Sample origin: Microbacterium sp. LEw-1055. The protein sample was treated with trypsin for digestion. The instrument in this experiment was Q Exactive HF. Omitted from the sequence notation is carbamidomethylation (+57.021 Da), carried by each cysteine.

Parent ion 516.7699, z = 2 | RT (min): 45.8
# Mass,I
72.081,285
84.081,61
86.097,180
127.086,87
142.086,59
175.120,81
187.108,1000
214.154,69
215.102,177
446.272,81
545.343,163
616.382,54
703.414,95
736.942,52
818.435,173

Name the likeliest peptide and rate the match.
DVDSAVGITR (confidence 0.99)

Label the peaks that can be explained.
a(2) (187.108) | V immonium (72.081) | L/I immonium (86.097) | b(2) (215.102) | y(8) (818.435) | y(5) (545.343) | y(7) (703.414) | y(1) (175.120) | y(4) (446.272) | y(6) (616.382)